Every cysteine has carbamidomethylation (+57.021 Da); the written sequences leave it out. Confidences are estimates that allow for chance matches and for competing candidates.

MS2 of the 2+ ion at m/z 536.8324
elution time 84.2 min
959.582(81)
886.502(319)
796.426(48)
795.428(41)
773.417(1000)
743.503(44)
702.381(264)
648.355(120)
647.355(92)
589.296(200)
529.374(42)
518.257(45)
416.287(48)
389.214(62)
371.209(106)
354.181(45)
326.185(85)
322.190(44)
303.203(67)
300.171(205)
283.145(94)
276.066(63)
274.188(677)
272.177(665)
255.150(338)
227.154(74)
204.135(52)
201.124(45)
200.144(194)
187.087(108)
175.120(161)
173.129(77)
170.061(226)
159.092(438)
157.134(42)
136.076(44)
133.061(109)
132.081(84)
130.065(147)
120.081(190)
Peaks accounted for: 204.135 y2 +GK | 303.203 y3 +V | 416.287 y4 +L | 529.374 y5 +L | 743.503 y7 +TL | 959.582 y9 +SE | 201.124 b2 +IS | 173.129 a2
Top candidate: ISETLLLVGK (prob. 0.90)
PTMs: none
Precursor error: -3.5 ppm
Share of listed intensity explained: 7%
Source protein: Cytosol aminopeptidase domain-containing protein (101742623, A0A8R1WH99)
Protein's organism: Bombyx mori
Observed mass: 1071.650 Da
Likely co-fragmented peptide: WLALAEDVR, 2+, precursor 536.79. Ions: 175.120 y1 | 274.188 y2 | 300.171 b2 | 371.209 b3 | 389.214 y3 | 518.257 y4 | 589.296 y5 | 702.381 y6 | 773.417 y7 | 886.502 y8

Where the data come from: Sampled organism(s): Bombyx mori. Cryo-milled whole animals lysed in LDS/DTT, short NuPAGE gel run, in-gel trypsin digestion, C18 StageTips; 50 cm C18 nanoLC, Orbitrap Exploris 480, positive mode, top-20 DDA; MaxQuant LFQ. The sample: material: whole animal; time: pupa, day 3 post-pupation; stage: pupa. Enzyme used for proteolysis: trypsin. Spectra from Orbitrap Exploris 480, fragmentation method HCD.